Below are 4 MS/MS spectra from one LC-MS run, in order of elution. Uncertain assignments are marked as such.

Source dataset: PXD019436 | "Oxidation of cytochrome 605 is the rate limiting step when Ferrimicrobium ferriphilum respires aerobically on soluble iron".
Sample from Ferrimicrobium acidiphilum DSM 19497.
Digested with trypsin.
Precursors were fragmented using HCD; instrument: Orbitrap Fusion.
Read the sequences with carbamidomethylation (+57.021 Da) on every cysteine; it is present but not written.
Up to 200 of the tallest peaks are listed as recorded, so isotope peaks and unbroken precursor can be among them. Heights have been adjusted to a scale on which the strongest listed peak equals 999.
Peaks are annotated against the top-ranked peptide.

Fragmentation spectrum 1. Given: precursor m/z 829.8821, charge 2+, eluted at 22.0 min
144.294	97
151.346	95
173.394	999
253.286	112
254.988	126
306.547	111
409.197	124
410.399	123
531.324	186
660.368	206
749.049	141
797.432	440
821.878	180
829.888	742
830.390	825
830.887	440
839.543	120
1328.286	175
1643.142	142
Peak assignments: 797.432 (y7); 660.368 (y6); 531.324 (y5)
Interpretation: SGNSCENIHEGSVIR - 60%
Observed mass: 1657.750 Da

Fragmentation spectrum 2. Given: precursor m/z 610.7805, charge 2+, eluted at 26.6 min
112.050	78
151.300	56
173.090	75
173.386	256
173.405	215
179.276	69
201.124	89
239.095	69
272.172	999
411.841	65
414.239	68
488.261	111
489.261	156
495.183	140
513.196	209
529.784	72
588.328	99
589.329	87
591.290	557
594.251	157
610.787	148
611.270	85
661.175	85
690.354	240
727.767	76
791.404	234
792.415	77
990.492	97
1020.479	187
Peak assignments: 272.172 (y2); 591.290 (y5); 690.354 (y6); 791.404 (y7); 513.196 (b6-H2O); 1020.479 (y10); 201.124 (int. TV); 173.090 (a2)
Interpretation: EAGGDTVGFDPR - 90%
Taxon: Ferrimicrobium acidiphilum
Observed mass: 1219.546 Da
Stretches of unproven order: E1-A2, G3-D5, G8-D10, P11-R12

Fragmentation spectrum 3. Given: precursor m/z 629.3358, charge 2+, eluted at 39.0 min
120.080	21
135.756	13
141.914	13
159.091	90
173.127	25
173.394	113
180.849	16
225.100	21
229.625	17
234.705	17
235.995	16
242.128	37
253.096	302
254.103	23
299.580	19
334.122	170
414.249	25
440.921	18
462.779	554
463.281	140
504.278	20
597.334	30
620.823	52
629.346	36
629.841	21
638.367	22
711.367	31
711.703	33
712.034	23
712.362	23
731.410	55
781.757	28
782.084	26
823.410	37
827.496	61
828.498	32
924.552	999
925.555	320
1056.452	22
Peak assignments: 924.552 (y8); 462.779 (y8++); 925.555 (y8 M+1); 334.122 (b2); 463.281 (y8++ M+1); 159.091 (imm. W); 827.496 (y7); 620.823 (precursor-NH3++); 828.498 (y7 M+1); 597.334 (precursor-CH4SO++); 414.249 (y7++); 504.278 (y4)
Interpretation: WM[+15.9949]PPLIISER - 85%
Taxon: Ferrimicrobium acidiphilum
Observed mass: 1256.657 Da
Stretches of unproven order: W1-M2, P4-I6, I7-R10

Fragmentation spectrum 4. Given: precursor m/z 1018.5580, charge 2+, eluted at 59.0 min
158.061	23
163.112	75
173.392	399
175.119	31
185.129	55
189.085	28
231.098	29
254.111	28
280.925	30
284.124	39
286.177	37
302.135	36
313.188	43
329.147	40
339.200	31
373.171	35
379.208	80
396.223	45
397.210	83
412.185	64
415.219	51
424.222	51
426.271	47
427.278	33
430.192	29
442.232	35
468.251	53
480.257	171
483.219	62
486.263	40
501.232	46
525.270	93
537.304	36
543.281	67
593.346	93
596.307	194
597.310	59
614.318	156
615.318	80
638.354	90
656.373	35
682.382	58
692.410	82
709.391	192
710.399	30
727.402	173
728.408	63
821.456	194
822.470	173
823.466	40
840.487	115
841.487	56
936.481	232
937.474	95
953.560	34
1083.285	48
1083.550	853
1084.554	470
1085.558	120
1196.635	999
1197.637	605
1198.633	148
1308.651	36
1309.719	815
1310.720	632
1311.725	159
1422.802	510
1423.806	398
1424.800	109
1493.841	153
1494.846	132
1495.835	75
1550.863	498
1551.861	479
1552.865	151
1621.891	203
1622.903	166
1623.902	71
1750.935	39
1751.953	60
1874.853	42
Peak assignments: 1196.635 (y10); 1083.550 (y9); 1309.719 (y11); 1310.720 (y11 M+1); 1197.637 (y10 M+1); 1422.802 (y12); 1550.863 (y14); 1551.861 (y14 M+1); 1084.554 (y9 M+1); 1423.806 (y12 M+1); 936.481 (y8); 1621.891 (y15); 821.456 (y7); 596.307 (b7-H2O); 709.391 (b8-H2O); 727.402 (b8); 822.470 (b9-H2O); 480.257 (y4); 1622.903 (y15 M+1); 1311.725 (y11 M+2); 614.318 (b7); 1493.841 (y13); 1552.865 (y14 M+2); 1198.633 (y10 M+2); 1494.846 (y13 M+1); 1085.558 (y9 M+2); 840.487 (b9); 1424.800 (y12 M+2); 593.346 (y5); 525.270 (b6-H2O); 397.210 (b4-H2O); 692.410 (y6); 379.208 (y3); 615.318 (b7 M+1); 1623.902 (y15 M+2); 543.281 (b6); 728.408 (b8 M+1); 1751.953 (y16 M+1); 597.310 (b7-H2O M+1); 841.487 (b9 M+1); 185.129 (b2); 468.251 (b5-H2O); 415.219 (b4); 313.188 (int. AGAL); 329.147 (int. EAGA); 486.263 (b5); 823.466 (b9-H2O M+1); 284.124 (int. ATE-H2O); 1750.935 (y16); 286.177 (b3); 302.135 (int. ATE); 373.171 (int. ATEA); 953.560 (b10); 175.119 (y1); 710.399 (b8-H2O M+1); 231.098 (int. TE)
Interpretation: LATEAGALLIFDEVITGFR - 99%
Taxon: Ferrimicrobium acidiphilum
Observed mass: 2035.101 Da
Stretches of unproven order: L1-A2, G17-F18